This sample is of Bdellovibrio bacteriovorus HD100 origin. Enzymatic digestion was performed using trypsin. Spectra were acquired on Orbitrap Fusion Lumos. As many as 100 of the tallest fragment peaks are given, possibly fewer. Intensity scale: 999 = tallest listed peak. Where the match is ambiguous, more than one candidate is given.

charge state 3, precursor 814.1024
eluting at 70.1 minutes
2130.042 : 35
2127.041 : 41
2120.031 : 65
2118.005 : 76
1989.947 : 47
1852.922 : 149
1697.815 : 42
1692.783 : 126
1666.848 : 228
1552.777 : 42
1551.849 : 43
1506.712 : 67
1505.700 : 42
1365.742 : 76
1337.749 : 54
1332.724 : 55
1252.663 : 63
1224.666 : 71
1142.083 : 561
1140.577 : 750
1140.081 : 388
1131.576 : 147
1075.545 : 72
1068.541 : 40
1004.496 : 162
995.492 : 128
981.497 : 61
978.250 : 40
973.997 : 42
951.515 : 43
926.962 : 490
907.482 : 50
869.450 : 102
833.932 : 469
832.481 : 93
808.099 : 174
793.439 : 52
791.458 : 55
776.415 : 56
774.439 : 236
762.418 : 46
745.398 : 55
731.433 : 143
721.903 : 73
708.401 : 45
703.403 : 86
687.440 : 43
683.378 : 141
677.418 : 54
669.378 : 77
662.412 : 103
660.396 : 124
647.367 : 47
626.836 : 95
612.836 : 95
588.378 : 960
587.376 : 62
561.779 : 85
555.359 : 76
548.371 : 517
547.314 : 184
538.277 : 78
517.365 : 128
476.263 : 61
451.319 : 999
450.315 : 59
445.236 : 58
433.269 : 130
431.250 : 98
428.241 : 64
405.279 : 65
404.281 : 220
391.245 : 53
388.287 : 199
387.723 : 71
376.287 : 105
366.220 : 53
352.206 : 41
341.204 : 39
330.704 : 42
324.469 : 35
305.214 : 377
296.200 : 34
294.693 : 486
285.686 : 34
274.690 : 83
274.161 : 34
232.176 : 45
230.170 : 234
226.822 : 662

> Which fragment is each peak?
451.319 [y1], 588.378 [y2], 294.693 [y2++], 703.403 [y3], 352.206 [y3++], 774.439 [y4], 387.723 [y4++], 445.236 [y5++], 1075.545 [y6], 538.277 [y6++], 745.398 [y10++], 951.515 [b5], 476.263 [b5++], 1252.663 [b8], 626.836 [b8++], 1365.742 [b9], 683.378 [b9++], 776.415 [b10++], 1666.848 [b11], 833.932 [b11++], 869.450 [b12++], 1852.922 [b13], 926.962 [b13++], 995.492 [b14++], 708.401 [b3-NH3], 561.779 [b7-NH3++], 1224.666 [a8], 1337.749 [a9], 808.099 [p-H2O+++], 305.214 [tag ion]

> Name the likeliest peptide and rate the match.
[TMTpro]-YTRPEMGLLWDADHK[TMTpro]
Assignment confidence: 99%
Alternative assignments: none found

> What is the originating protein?
Adenylosuccinate lyase (B9G79_09340, A0A1Z3N8F3), residues 5 to 19.

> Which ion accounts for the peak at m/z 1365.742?
The signal at m/z 1365.742 corresponds to b9, namely the first 9 residues (YTRPEMGLL), charge 1+.